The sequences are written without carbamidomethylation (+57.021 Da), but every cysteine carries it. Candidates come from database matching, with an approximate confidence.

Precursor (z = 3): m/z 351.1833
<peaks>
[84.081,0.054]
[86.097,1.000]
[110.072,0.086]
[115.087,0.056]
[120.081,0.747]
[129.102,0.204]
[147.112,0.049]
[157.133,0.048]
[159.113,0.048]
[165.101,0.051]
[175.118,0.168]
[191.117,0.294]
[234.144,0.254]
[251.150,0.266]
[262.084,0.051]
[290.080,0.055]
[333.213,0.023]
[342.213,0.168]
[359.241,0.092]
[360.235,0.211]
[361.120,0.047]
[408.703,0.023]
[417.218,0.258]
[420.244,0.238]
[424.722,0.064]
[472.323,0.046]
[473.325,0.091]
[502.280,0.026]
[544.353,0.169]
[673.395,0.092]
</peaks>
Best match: AFCEAIGKR
Confidence: uncertain
Lower-ranked matches: AFCEALGKR, uncertain
Neutral mass: 1050.528 Da
Annotated peaks (best match): 84.081 is imm K-NH3, 86.097 is imm L/I, 120.081 is imm F, 175.118 is y_1, 191.117 is a_2, 262.084 is int. CE-CO, 290.080 is int. CE, 360.235 is y_3, 361.120 is int. CEA, 408.703 is y_7-NH3 2+, 417.218 is y_7 2+, 473.325 is y_4, 544.353 is y_5, 673.395 is y_6

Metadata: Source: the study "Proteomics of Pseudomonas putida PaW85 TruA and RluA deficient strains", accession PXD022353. The sample is from Pseudomonas putida KT2440. The sample: strain: PaW85 (KT2440 isogenic); material: whole cells; genotype: rluA deletion; medium: M9 glucose + casamino acids; time: mid-log phase. Protein digestion was performed with trypsin. MS instrument: LTQ Orbitrap XL.